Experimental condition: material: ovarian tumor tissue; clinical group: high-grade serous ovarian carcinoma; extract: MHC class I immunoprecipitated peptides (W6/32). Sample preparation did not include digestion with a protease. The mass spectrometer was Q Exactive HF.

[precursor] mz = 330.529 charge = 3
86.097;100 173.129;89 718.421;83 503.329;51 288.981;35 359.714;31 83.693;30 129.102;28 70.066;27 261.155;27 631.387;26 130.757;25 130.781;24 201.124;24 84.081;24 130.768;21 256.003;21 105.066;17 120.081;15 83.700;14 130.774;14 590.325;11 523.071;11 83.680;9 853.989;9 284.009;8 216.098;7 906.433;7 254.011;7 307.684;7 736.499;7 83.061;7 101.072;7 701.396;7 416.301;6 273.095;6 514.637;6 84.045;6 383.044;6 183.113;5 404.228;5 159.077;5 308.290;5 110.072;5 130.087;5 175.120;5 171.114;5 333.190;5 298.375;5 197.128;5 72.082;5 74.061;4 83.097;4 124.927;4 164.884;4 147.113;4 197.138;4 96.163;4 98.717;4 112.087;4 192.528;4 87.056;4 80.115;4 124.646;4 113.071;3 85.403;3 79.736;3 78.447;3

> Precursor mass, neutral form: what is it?
By the relation M = (m/z − 1.00728) × 3, M is 988.565 Da.

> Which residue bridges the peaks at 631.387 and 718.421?
gap=87.034; residue=serine (S); residue mass=87.032

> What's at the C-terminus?
K (lysine).

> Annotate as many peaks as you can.
y_1^2 74.061, immonium Q-NH3 84.045, immonium K-NH3 84.081, immonium L/I 86.097, immonium Q 101.072, immonium R-NH3 112.087, y_1-H2O 129.102, y_1-NH3 130.087, y_1 147.113, b_2 159.077, y_5-NH3^2 307.684, y_6^2 359.714, y_3 416.301, y_4 503.329, y_5 631.387, y_6-NH3 701.396, y_6 718.421

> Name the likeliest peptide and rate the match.
ASLSQSIRK
Confidence: very high

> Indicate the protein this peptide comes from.
Inactive rhomboid protein 2 (RHBDF2, Q6PJF5), residues 112 to 120.

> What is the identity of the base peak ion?
The peak at m/z 86.097 is immonium L/I: the immonium ion of leucine or isoleucine.